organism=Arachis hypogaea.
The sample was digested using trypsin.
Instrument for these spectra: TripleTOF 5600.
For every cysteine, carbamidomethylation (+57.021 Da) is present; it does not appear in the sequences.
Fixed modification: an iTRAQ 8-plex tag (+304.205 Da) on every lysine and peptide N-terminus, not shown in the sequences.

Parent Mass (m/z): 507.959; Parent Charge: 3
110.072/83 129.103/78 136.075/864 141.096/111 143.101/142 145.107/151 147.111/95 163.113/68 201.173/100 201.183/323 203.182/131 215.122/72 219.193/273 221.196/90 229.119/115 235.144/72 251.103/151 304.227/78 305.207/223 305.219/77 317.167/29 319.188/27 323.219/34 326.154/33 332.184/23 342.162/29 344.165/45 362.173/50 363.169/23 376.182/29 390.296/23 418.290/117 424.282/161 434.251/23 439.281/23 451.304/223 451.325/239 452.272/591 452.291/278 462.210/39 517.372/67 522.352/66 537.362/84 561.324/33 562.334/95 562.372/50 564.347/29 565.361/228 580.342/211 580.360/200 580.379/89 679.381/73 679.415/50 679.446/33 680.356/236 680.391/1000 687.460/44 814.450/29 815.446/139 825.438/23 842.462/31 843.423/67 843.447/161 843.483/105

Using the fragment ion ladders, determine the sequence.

The precursor, m/z 507.959 with charge state 3+, has neutral mass 1520.855 Da.

Start at 19.018 (water plus a proton) and follow the y series from the C-terminus:
y1 451.325: +432.307 = K(+304.21)
y2 580.360: +129.035 = E
y3 679.415: +99.055 = V
y4 842.462: +163.047 = Y
From the final y ion to the full peptide (MH+): 679.40 = a gap, not read here

For the b series, read from the N-terminus and start from a proton (1.007):
b1 452.272: +451.265 = F with the terminal +304.21
b2 565.361: +113.089 = L/I
b3 680.391: +115.030 = D
b4 843.447: +163.056 = Y
Whole peptide (MH+, less water) minus the last b ion: 660.40 = a gap, not read here

Match = FIDYVEK, mass (calc.) = 1520.870 Da. These steps cannot tell L from I.

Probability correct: 0.99
Fragment annotation:
b(3): 680.391
imm Y: 136.075
b(1): 452.272
y(1): 451.325
b(2): 565.361
whole tag: 305.207
y(2): 580.360
b(4): 843.447
a(1): 424.282
a(4): 815.446
internal ID: 229.119
y(2)-H2O: 562.334
a(2): 537.362
y(3): 679.415
y(4): 842.462
b(4)-H2O: 825.438